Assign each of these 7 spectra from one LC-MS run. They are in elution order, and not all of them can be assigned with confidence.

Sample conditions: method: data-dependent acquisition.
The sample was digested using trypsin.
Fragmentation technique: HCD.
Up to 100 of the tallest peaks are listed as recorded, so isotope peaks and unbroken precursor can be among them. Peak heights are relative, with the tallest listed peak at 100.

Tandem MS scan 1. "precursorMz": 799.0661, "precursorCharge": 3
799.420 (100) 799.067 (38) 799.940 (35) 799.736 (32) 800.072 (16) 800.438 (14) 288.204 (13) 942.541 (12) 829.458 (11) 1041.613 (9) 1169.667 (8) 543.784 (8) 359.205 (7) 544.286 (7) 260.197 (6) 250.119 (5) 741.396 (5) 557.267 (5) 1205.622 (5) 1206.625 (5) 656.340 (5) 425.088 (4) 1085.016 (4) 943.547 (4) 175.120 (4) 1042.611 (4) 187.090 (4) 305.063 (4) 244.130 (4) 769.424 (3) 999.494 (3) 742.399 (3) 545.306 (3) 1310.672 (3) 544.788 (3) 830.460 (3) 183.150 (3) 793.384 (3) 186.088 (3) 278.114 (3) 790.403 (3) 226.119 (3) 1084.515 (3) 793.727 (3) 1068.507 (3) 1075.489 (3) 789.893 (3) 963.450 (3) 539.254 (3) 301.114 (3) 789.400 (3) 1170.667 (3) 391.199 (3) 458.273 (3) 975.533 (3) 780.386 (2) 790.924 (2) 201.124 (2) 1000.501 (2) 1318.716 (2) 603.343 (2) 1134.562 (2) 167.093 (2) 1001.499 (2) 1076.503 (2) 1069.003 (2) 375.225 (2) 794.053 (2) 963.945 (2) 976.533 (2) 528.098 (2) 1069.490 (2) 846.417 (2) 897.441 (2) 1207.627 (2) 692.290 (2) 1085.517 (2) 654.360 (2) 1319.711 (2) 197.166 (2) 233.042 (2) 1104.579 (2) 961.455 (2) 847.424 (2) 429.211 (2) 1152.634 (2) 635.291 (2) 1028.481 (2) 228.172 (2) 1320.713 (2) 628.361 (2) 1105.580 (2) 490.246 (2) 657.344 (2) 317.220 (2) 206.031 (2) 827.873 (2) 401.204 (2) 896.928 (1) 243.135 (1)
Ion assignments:
mz,ion
260.20,y2
375.23,y3
490.25,y4
603.34,y5
789.40,y7
846.42,y8
961.46,y9
1075.49,y10
635.29,y11²⁺
827.87,y15²⁺
963.45,y18²⁺
1084.52,y20²⁺
228.17,b2
628.36,b6
896.93,b17²⁺
1068.51,b20²⁺
793.38,p-NH3³⁺
799.07,p³⁺
847.42,y8+i
963.95,y18²⁺+i
1069.00,b20²⁺+i
1085.02,y20²⁺+i
1085.52,y20²⁺+2i
Proposed sequence: KVLESAIANAEH[Carbamidomethyl]NDGADIDDLK
How sure: 75%

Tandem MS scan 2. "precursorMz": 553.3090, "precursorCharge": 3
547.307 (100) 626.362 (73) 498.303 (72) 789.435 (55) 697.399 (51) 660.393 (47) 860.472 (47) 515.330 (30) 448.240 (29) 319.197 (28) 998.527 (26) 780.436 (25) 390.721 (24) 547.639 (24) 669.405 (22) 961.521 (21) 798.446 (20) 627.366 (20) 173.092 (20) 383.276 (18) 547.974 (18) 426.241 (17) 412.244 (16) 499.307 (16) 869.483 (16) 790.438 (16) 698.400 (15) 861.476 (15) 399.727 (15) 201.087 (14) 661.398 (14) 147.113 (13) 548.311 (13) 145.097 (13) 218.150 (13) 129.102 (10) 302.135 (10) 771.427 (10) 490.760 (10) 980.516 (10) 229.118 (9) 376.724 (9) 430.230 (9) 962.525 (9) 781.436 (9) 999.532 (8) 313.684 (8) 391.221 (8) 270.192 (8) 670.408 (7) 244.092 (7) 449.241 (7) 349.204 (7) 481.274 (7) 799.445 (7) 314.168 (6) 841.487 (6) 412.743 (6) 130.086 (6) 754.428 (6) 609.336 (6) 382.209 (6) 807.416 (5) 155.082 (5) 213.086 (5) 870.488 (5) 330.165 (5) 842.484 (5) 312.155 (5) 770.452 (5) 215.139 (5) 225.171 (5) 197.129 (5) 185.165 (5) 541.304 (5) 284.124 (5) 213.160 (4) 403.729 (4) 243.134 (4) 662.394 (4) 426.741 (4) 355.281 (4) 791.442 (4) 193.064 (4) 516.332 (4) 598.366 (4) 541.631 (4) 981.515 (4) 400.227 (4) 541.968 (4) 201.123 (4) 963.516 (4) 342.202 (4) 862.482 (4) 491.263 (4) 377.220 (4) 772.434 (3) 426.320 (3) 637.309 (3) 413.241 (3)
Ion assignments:
mz,ion
147.11,y1
218.15,y2
319.20,y3
448.24,y4
547.31,y5
660.39,y6
789.44,y7
860.47,y8
961.52,y9
270.19,b2
383.28,b3
498.30,b4
626.36,b5
313.68,b5²⁺
697.40,b6
349.20,b6²⁺
798.45,b7
399.73,b7²⁺
869.48,b8
998.53,b9
129.10,y1-H2O
130.09,y1-NH3
201.12,y2-NH3
430.23,y4-H2O
771.43,y7-H2O
481.27,b4-NH3
609.34,b5-NH3
780.44,b7-H2O
390.72,b7-H2O²⁺
426.24,b8-H2O²⁺
980.52,b9-H2O
490.76,b9-H2O²⁺
355.28,a3
598.37,a5
669.41,a6
770.45,a7
841.49,a8
145.10,internal-AT-CO
155.08,internal-AT-H2O
173.09,internal-AT
185.17,internal-IV-CO
201.09,internal-AE
213.16,internal-IV
215.14,internal-EI-CO
229.12,internal-ID
243.13,internal-EI
244.09,internal-DQ
284.12,internal-TAE-H2O
302.14,internal-TAE
312.16,internal-VET-H2O
314.17,internal-AEI
330.17,internal-VET
342.20,internal-LID
413.24,internal-AEIV
391.22,b7-H2O²⁺+i
400.23,b7²⁺+i
426.74,b8-H2O²⁺+i
449.24,y4+i
491.26,b9-H2O²⁺+i
499.31,b4+i
548.31,y5+i
627.37,b5+i
661.40,y6+i
670.41,a6+i
698.40,b6+i
772.43,y7-H2O+i
781.44,b7-H2O+i
790.44,y7+i
791.44,y7+2i
799.45,b7+i
842.48,a8+i
861.48,y8+i
862.48,y8+2i
870.49,b8+i
962.53,y9+i
981.52,b9-H2O+i
999.53,b9+i
Proposed sequence: RLIDQATAEIVETAK
How sure: 99%

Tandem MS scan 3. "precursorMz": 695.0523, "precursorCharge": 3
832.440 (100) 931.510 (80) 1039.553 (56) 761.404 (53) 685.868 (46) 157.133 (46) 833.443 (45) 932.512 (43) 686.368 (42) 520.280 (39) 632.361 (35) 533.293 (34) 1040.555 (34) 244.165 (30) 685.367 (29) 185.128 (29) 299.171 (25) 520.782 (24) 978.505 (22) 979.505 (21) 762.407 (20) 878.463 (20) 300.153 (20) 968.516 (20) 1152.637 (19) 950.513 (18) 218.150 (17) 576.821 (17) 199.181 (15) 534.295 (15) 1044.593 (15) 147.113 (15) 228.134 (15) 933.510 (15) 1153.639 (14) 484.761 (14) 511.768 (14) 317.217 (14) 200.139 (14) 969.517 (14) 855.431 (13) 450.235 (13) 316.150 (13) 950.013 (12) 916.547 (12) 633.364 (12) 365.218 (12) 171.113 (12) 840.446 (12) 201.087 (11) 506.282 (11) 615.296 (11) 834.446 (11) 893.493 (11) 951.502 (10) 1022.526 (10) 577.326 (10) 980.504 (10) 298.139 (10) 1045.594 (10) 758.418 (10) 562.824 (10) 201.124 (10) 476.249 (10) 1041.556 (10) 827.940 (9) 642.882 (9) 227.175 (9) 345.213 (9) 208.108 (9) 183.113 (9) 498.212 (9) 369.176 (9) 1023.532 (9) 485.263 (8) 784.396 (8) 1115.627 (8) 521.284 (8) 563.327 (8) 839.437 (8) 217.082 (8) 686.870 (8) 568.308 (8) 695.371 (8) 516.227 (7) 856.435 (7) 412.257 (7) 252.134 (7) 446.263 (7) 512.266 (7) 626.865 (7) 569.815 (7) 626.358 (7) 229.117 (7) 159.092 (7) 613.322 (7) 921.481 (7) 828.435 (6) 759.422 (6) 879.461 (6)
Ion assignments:
mz,ion
147.11,y1
218.15,y2
317.22,y3
446.26,y4
533.29,y5
632.36,y6
761.40,y7
832.44,y8
931.51,y9
1044.59,y10
1115.63,y11
950.01,y17²⁺
185.13,b2
299.17,b3
412.26,b4
968.52,b8
484.76,b8²⁺
1039.55,b9
520.28,b9²⁺
1152.64,b10
576.82,b10²⁺
626.36,b11²⁺
200.14,y2-H2O
201.12,y2-NH3
827.94,y15-NH3²⁺
950.51,b8-H2O
476.25,b8-NH3²⁺
1022.53,b9-NH3
511.77,b9-NH3²⁺
568.31,b10-NH3²⁺
157.13,a2
171.11,internal-VA
201.09,internal-AE
217.08,internal-SE
228.13,internal-LN
229.12,internal-EV
298.14,internal-EVS-H2O
300.15,internal-VAE
316.15,internal-EVS
485.26,b8²⁺+i
512.27,b9-NH3²⁺+i
520.78,b9²⁺+i
521.28,b9²⁺+2i
534.30,y5+i
577.33,b10²⁺+i
626.87,b11²⁺+i
633.36,y6+i
762.41,y7+i
828.44,y15-NH3²⁺+i
833.44,y8+i
834.45,y8+2i
932.51,y9+i
933.51,y9+2i
969.52,b8+i
1023.53,b9-NH3+i
1040.56,b9+i
1041.56,b9+2i
1045.59,y10+i
1153.64,b10+i
Proposed sequence: ALNLQDK[Carbamidomethyl]QAIVAEVSEVAK
How sure: 45%
Could also be: ALNLQD[Carbamidomethyl]KQAIVAEVSEVAK (prob. 30%)
Too few site-determining ions to place the modification firmly.

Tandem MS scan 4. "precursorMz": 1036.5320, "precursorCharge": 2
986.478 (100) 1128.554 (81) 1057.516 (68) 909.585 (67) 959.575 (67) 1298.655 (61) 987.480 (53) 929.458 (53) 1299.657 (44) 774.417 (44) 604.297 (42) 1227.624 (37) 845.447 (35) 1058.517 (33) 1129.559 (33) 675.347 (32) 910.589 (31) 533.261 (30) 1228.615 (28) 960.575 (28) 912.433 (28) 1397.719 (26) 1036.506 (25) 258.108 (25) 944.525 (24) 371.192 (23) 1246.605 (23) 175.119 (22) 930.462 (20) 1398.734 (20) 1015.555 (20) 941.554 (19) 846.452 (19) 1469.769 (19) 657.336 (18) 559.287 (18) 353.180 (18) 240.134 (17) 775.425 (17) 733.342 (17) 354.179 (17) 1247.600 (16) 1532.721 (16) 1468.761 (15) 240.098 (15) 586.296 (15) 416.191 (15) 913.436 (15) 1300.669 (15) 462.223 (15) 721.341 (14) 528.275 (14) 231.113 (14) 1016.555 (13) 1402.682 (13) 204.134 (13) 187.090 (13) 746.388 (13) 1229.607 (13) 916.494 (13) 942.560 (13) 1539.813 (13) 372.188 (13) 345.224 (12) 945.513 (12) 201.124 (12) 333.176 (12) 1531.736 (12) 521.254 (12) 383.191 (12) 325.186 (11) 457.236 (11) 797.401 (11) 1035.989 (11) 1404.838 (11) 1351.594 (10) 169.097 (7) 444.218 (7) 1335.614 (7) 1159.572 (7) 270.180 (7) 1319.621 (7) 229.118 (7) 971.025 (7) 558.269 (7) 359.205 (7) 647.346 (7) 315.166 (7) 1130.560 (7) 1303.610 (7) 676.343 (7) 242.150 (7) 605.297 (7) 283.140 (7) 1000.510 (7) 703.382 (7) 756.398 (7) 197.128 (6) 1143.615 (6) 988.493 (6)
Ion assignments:
mz,ion
204.13,y1
333.18,y2
462.22,y3
533.26,y4
733.34,y6
929.46,y8
986.48,y9
1057.52,y10
1128.55,y11
1227.62,y12
1298.66,y13
1397.72,y14
675.35,b8
774.42,b9
845.45,b10
944.53,b11
1015.56,b12
1143.62,b14
1468.76,b17
1539.81,b18
315.17,y2-H2O
912.43,y8-NH3
797.40,y17-NH3²⁺
187.09,b2-H2O
444.22,b5-H2O
586.30,b7-H2O
657.34,b8-H2O
756.40,b9-H2O
647.35,a8
197.13,internal-PV
201.12,internal-VE-CO
229.12,internal-VE
242.15,internal-AAV
270.18,internal-VAV
325.19,internal-AGPV
371.19,internal-VEAA
383.19,internal-GPVE
775.43,b9+i
846.45,b10+i
913.44,y8-NH3+i
930.46,y8+i
987.48,y9+i
1016.56,b12+i
1058.52,y10+i
1129.56,y11+i
1130.56,y11+2i
1299.66,y13+i
1300.67,y13+2i
1398.73,y14+i
1469.77,b17+i
Proposed sequence: FGVSAAAAVAVAAGPVEAAEEK[Carbamidomethyl]
How sure: 30%
Could also be: FGVSAAAAVAVAAGPVEAAEE[Carbamidomethyl]K (prob. 10%)
Too few site-determining ions to place the modification firmly.

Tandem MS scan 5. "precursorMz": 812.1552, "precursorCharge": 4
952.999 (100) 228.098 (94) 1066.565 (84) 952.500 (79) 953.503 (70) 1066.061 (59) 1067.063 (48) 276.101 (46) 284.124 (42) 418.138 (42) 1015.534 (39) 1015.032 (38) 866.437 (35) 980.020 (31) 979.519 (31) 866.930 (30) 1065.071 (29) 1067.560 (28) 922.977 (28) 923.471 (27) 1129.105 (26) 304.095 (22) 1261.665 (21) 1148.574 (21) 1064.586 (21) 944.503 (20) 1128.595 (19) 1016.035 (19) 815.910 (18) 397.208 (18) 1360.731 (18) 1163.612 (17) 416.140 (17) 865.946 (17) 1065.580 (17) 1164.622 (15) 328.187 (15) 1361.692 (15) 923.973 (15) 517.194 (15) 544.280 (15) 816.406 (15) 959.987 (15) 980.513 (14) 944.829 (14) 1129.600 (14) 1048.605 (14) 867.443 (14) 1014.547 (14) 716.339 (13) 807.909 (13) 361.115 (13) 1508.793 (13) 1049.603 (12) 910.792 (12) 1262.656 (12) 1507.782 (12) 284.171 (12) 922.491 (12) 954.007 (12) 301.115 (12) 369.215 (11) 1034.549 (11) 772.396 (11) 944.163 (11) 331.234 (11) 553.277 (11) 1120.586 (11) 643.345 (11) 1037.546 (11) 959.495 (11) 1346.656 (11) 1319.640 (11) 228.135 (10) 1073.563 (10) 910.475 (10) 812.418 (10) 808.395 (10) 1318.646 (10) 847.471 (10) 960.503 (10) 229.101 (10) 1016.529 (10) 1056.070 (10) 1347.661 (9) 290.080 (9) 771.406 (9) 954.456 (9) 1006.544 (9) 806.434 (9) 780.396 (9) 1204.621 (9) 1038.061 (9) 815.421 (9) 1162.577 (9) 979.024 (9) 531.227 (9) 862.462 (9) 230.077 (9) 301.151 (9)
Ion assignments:
mz,ion
284.17,y2
954.46,y8
1318.65,y11
780.40,y13²⁺
815.91,y14²⁺
544.28,y14³⁺
866.44,y15²⁺
922.98,y16²⁺
979.52,y17²⁺
1015.03,y18²⁺
1064.59,y19²⁺
1128.60,y20²⁺
862.46,y23³⁺
910.48,y25³⁺
944.16,y26³⁺
301.12,b3
416.14,b4
517.19,b5
1006.54,y18-NH3²⁺
1056.07,y19-NH3²⁺
807.91,p-NH3⁴⁺
301.15,internal-TAQ
816.41,y14²⁺+i
923.47,y16²⁺+i
923.97,y16²⁺+2i
944.50,y26³⁺+i
944.83,y26³⁺+2i
980.02,y17²⁺+i
980.51,y17²⁺+2i
1015.53,y18²⁺+i
1016.04,y18²⁺+2i
1016.53,y18²⁺+3i
1129.11,y20²⁺+i
1129.60,y20²⁺+2i
1319.64,y11+i
Proposed sequence: DANDTGSTEVQVALLTAQINHLQ[Deamidated]GHFAEHK
How sure: 50%
Could also be: DANDTGSTEVQVALLTAQIN[Deamidated]HLQGHFAEHK (prob. 35%); DANDTGSTEVQVALLTAQ[Deamidated]INHLQGHFAEHK (prob. 10%)
Too few site-determining ions to place the modification firmly.

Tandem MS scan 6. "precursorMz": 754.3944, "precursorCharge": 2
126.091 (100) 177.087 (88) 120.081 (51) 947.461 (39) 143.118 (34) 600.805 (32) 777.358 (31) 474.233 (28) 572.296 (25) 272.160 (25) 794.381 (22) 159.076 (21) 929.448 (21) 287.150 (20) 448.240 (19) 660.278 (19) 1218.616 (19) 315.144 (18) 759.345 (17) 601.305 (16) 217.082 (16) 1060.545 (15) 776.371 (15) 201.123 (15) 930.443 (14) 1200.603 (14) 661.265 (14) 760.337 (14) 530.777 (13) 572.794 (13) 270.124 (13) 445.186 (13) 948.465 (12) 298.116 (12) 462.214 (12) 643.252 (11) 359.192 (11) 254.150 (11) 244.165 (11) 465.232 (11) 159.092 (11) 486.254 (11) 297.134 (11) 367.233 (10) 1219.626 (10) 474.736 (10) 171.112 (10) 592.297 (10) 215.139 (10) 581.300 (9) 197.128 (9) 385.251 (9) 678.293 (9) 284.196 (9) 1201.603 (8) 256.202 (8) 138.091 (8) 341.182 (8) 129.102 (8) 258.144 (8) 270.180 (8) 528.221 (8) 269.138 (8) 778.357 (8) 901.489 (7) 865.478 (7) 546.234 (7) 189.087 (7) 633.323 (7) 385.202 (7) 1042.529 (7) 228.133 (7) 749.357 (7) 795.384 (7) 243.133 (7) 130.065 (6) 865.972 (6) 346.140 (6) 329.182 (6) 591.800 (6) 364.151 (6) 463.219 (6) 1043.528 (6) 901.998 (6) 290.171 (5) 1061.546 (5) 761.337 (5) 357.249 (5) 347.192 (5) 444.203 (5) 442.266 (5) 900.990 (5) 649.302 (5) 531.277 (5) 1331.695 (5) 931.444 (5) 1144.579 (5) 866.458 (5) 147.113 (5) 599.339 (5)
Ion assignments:
mz,ion
177.09,y2
290.17,y3
347.19,y4
448.24,y5
315.14,b2
462.21,b3
678.29,b5
777.36,b6
947.46,b7
474.23,b7²⁺
1060.55,b8
530.78,b8²⁺
581.30,b9²⁺
1218.62,b10
1331.70,b11
159.08,y2-H2O
272.16,y3-H2O
329.18,y4-H2O
297.13,b2-H2O
298.12,b2-NH3
444.20,b3-H2O
445.19,b3-NH3
546.23,b4-NH3
660.28,b5-H2O
661.27,b5-NH3
759.35,b6-H2O
760.34,b6-NH3
929.45,b7-H2O
465.23,b7-H2O²⁺
1042.53,b8-H2O
1144.58,b9-NH3
572.30,b9-H2O²⁺
1200.60,b10-H2O
600.81,b10-H2O²⁺
287.15,a2
749.36,a6
171.11,internal-GI
189.09,internal-TD-CO
197.13,internal-IT-H2O
201.12,internal-IS
215.14,internal-IT
217.08,internal-TD
256.20,internal-K[Acetyl]I-CO
258.14,internal-GIS
270.18,internal-VK[Acetyl]
284.20,internal-K[Acetyl]I
346.14,internal-FTD-H2O
359.19,internal-TGIS
364.15,internal-FTD
442.27,internal-K[Acetyl]ITG
463.22,internal-FTDV
486.25,internal-TDVK[Acetyl]
120.08,immonium F
126.09,immonium K(ac)-NH3
143.12,immonium K(ac)
159.09,immonium W
474.74,b7²⁺+i
531.28,b8²⁺+i
572.79,b9-H2O²⁺+i
601.31,b10-H2O²⁺+i
761.34,b6-NH3+i
778.36,b6+i
948.47,b7+i
1043.53,b8-H2O+i
1061.55,b8+i
1201.60,b10-H2O+i
1219.63,b10+i
Proposed sequence: QWFTDVK[Acetyl]ITGISA
How sure: 90%

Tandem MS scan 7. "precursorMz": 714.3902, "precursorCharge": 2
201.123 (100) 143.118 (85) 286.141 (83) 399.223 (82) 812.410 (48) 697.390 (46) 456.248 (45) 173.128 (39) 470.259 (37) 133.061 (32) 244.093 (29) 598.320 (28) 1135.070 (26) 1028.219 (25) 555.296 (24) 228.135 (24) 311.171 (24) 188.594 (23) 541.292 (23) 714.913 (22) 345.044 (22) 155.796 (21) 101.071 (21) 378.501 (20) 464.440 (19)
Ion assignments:
mz,ion
286.14,b2
399.22,b3
470.26,b4
541.29,b5
598.32,b6
697.39,b7
812.41,b8
143.12,a1
173.13,internal-IS-CO
201.12,internal-IS
228.14,internal-VQ
101.07,immonium Q
Proposed sequence: [Carbamidomethyl]-LDLAAGVDVQISLG
How sure: 75%